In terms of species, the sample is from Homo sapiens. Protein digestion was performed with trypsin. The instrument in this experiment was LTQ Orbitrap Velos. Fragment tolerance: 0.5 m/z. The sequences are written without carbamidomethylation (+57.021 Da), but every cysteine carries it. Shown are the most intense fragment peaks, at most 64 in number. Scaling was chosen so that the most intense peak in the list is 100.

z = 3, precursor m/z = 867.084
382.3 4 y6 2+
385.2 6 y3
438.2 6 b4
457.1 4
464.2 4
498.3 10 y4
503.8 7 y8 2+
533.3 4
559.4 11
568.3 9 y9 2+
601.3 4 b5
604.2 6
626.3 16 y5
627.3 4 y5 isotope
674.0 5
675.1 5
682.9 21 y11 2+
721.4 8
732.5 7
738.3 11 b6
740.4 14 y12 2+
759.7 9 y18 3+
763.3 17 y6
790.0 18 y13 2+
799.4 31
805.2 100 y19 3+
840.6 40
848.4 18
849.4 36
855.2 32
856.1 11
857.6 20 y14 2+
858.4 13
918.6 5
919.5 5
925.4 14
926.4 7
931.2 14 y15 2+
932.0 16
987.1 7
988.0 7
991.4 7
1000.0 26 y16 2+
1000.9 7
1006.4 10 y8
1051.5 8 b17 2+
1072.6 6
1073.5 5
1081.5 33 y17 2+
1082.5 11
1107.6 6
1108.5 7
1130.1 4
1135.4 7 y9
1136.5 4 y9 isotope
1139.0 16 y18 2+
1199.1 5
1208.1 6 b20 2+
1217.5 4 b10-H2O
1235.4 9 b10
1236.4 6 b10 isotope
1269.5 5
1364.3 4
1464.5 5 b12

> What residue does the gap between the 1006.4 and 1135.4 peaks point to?
The peaks are 129.0 apart, matching glutamate (E) with residue mass 129.0.

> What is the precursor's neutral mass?
2598.230 Da, calculated as (m/z − 1.00728) × 3.

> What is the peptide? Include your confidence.
ADK[Label:13C(6)15N(2)]DYHFK[Label:13C(6)15N(2)]VDNDENEHQLSLR[Label:13C(6)15N(4)]
Conf.: 99%
Runners-up: none

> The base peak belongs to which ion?
Ion: y19 3+. m/z: 805.2. Corresponds to the last 19 residues (KDYHFKVDNDENEHQLSLR), charge 3+.